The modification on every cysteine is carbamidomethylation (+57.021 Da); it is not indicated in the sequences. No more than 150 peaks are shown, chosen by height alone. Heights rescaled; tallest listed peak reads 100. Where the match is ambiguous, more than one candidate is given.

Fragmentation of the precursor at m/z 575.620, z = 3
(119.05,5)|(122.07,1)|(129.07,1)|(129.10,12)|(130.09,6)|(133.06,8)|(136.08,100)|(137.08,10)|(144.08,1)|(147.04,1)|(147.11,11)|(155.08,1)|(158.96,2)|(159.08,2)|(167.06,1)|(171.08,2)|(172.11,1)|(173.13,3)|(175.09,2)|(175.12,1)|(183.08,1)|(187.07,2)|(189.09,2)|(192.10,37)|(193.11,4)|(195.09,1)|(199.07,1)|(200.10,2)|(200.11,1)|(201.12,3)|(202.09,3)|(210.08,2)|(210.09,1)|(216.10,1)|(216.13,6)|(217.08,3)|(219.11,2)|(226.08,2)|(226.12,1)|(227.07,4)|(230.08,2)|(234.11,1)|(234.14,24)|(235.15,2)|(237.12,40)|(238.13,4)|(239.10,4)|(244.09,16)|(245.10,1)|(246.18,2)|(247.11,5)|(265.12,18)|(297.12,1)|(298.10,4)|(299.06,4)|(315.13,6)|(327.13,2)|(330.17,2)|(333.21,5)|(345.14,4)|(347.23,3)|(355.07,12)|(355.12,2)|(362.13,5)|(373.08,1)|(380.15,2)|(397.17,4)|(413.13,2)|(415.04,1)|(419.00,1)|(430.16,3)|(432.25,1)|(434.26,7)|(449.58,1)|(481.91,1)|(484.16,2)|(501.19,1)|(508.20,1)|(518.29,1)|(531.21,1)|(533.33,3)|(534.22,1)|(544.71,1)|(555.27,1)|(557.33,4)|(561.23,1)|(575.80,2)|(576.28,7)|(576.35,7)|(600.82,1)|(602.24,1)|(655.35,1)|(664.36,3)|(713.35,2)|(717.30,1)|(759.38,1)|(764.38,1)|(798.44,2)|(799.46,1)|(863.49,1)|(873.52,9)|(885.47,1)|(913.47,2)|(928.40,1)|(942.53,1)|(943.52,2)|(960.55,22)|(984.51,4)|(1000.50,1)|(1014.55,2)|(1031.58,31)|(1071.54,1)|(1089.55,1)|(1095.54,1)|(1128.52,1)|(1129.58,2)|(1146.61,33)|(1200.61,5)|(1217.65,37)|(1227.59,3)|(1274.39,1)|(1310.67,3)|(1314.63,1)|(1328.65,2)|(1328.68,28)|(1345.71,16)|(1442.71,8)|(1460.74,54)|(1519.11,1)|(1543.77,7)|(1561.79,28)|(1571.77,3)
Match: TYDDANRVASIIGDSK
Certainty: 55%
Peak assignments: 129.10 y1-H2O | 130.09 y1-NH3 | 136.08 Imm-Y | 137.08 Imm-Y 13C | 147.11 y1 | 159.08 internal AS | 173.13 internal SI-CO | 175.09 y3 2+ | 187.07 internal DA | 195.09 y4-NH3 2+ | 201.12 internal SI | 216.13 y2-H2O | 234.14 y2 | 235.15 y2 13C | 237.12 a2 | 238.13 a2 13C | 247.11 b2-H2O | 265.12 b2 | 362.13 b3-H2O | 380.15 b3 | 664.36 y13-H2O 2+ | 1328.68 y13-NH3 | 1345.71 y13 | 1442.71 y14-H2O | 1460.74 y14

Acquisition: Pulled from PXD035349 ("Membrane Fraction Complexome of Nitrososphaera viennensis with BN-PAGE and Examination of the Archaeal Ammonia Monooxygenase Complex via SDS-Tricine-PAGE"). Taxonomy: Nitrososphaera viennensis EN76. Sample conditions: strain: EN76; material: membrane fraction; medium: freshwater medium with ammonium chloride and pyruvate; setting: continuous bioreactor culture; extract: n-dodecyl-beta-D-maltoside solubilised membrane proteins, gel bands. The proteins were cleaved with trypsin. Which instrument? Q Exactive HF. The software merged each recognised isotope cluster into one peak at charge 1.